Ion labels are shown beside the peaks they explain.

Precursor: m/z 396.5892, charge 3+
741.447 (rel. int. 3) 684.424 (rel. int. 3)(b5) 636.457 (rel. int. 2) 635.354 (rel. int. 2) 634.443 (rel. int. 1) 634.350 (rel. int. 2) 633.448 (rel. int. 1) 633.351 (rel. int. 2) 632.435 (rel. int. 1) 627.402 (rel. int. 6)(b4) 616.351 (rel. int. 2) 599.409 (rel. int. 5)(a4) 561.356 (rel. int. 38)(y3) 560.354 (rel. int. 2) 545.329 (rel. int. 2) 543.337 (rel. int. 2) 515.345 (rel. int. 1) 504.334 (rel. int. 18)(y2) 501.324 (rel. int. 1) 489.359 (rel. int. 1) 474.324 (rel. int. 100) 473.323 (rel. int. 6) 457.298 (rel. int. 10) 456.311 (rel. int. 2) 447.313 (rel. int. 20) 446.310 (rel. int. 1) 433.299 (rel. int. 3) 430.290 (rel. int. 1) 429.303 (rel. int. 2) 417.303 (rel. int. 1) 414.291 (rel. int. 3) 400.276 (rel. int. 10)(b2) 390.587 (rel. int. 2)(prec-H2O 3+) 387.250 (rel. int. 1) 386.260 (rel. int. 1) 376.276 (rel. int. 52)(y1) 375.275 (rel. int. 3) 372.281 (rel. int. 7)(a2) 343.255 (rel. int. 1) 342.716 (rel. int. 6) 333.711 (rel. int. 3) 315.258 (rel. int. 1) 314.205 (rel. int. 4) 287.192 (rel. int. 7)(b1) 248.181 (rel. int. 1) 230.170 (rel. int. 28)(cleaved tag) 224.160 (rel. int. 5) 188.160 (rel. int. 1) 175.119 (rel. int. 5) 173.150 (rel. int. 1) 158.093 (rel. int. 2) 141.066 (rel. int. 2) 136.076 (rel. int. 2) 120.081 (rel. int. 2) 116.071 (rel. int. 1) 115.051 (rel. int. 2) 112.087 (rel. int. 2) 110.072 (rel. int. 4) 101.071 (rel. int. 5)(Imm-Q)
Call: (+229.16)-GILNGQK(+229.16) (strong)
Modifications: a TMT 6/10/11-plex tag on the N-terminus and a TMT 6/10/11-plex tag on K7
Precursor error: +1.5 ppm
Explained intensity: 45%
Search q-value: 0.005
From protein: Tyrosine-protein kinase BAZ1B (Baz1b, Q9Z277)
Position in protein: 411-417
Organism: Mus musculus
Observed mass: 1186.746 Da

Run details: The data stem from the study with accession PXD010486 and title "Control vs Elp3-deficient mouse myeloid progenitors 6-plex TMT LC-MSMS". Taxonomy: Mus musculus. Sample conditions: material: bone marrow myeloid progenitor cells (Lineage- Sca1- Kit+); genotypes mixed: control (Elp3 floxed) and Elp3-deficient (Elp3 floxed vav-iCre), 3 each. Enzyme: trypsin. Instrument: Q Exactive.